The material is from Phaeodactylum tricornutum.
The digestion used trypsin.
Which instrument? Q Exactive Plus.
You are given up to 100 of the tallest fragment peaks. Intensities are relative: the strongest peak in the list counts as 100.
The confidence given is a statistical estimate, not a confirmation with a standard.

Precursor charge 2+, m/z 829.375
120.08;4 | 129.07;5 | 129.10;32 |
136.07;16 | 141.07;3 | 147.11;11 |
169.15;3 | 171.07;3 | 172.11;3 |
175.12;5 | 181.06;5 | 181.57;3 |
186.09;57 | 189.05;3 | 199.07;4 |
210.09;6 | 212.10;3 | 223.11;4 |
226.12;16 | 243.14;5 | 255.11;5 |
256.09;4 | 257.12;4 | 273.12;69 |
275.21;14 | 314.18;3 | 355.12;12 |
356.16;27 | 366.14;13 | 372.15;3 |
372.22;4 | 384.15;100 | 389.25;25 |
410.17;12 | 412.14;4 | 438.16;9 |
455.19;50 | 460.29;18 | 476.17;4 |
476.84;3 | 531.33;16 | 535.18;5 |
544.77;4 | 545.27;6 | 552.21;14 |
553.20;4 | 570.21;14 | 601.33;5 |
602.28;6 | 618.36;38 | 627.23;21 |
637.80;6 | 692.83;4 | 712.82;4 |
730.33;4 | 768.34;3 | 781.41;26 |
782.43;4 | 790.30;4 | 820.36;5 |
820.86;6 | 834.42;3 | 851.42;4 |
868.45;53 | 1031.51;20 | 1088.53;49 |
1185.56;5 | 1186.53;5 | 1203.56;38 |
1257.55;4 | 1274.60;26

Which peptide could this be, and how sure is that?
1. (pyro)-QSGQADGYSYSAANKK: 99%

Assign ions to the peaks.
  147.11 y_1
  275.21 y_2
  389.25 y_3
  460.29 y_4
  531.33 y_5
  618.36 y_6
  781.41 y_7
  868.45 y_8
  1031.51 y_9
  1088.53 y_10
  544.77 y_10++
  1203.56 y_11
  602.28 y_11++
  1274.60 y_12
  637.80 y_12++
  199.07 b_2
  256.09 b_3
  384.15 b_4
  455.19 b_5
  570.21 b_6
  627.23 b_7
  790.30 b_8
  129.10 y_1-H2O
  372.22 y_3-NH3
  601.33 y_6-NH3
  851.42 y_8-NH3
  1185.56 y_11-H2O
  1186.53 y_11-NH3
  692.83 y_13-H2O++
  181.06 b_2-H2O
  366.14 b_4-H2O
  438.16 b_5-NH3
  552.21 b_6-H2O
  171.07 a_2
  356.16 a_4
  820.36 parent-H2O++
  820.86 parent-NH3++
  186.09 GQ internal
  243.14 NK internal
  255.11 SGQ-H2O internal
  257.12 GQA internal
  273.12 SGQ internal
  314.18 ANK internal
  136.07 imm(Y)

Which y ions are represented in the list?
y1, y2, y3, y4, y5, y6, y7, y8, y9, y10, y11 and y12.